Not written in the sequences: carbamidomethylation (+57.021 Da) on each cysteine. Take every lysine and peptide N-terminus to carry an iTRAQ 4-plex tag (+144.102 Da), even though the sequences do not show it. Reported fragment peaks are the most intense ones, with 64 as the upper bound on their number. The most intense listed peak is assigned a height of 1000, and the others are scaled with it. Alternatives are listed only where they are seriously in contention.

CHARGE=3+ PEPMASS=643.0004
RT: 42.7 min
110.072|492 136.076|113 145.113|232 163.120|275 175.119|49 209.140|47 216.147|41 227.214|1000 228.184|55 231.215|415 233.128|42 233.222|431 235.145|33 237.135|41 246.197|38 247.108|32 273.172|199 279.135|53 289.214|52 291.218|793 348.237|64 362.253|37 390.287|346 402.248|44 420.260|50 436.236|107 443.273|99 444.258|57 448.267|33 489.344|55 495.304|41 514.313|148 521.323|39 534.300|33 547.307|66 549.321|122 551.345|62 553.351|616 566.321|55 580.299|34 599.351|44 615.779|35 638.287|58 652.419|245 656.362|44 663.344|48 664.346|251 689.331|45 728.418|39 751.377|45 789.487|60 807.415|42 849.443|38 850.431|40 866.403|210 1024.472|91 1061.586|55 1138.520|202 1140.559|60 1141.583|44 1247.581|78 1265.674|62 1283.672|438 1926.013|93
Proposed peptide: QYLDSDTGNHVYVK
Chance of being right: 99%
Monoisotopic mass: 1925.9727 Da
Share of listed intensity explained: 47%
Backbone bonds with an ion: 12 of 13
Observed mass: 1925.979 Da
Annotated peaks: 110.072 imm. H | 136.076 imm. Y | 209.140 int. HV-CO | 237.135 int. HV | 273.172 b1 | 291.218 y1 | 390.287 y2 | 436.236 b2 | 521.323 a3 | 549.321 b3 | 553.351 y3 | 580.299 y9-NH3(2+) | 638.287 b10(2+) | 652.419 y4 | 664.346 b4 | 751.377 b5 | 789.487 y5 | 866.403 b6 | 1024.472 b8 | 1061.586 y8 | 1138.520 b9

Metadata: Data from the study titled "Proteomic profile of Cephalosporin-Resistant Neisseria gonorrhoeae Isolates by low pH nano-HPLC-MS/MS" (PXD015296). Source species: Neisseria gonorrhoeae. Sample details: material: cells; medium: GC agar; time: 20 h growth; extract: whole-cell lysate, tryptic peptides; itraq channels: reference strain ATCC 49226 (114) and three cephalosporin-resistant clinical isolates (115, 116, 117). The protein sample was treated with trypsin for digestion. Recorded on Q Exactive.